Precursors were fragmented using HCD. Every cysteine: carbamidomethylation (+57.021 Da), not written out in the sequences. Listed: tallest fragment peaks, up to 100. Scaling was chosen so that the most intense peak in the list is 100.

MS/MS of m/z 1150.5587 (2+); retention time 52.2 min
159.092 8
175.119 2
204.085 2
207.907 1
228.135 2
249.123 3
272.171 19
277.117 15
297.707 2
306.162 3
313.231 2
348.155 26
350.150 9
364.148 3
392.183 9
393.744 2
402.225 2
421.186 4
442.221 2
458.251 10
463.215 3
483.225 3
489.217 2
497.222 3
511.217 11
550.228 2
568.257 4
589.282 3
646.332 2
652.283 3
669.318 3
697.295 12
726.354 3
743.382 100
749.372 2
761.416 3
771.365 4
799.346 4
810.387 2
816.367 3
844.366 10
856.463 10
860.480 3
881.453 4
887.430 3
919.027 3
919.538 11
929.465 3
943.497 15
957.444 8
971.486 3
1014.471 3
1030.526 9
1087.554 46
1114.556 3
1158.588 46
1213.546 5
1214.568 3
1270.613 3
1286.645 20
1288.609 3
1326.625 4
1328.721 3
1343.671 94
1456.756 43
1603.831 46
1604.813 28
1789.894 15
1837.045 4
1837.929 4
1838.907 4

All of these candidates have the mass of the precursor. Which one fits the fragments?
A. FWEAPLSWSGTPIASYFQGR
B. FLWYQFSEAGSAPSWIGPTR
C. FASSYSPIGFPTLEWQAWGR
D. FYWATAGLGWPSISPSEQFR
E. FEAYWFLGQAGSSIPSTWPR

Choose E, FEAYWFLGQAGSSIPSTWPR. Matched ions (b and y): 2 for A, 1 for B, 1 for C, 3 for D and 22 for E.

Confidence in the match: 0.99
Labelled peaks: 159.09 = Imm-W; 175.12 = y1; 249.12 = a2; 272.17 = y2; 277.12 = b2; 348.16 = b3; 350.15 = int(YW); 364.15 = int(EAY); 421.19 = int(AYW); 458.25 = y3; 483.23 = a4; 511.22 = b4; 550.23 = int(EAYW); 568.26 = int(AYWF); 646.33 = y5; 697.30 = b5; 726.35 = y6-NH3; 743.38 = y6; 816.37 = a6; 844.37 = b6; 856.46 = y7; 943.50 = y8; 957.44 = b7; 1014.47 = b8; 1030.53 = y9; 1087.55 = y10; 1158.59 = y11; 1286.65 = y12; 1326.63 = y13-NH3; 1343.67 = y13; 1456.76 = y14; 1603.83 = y15; 1789.89 = y16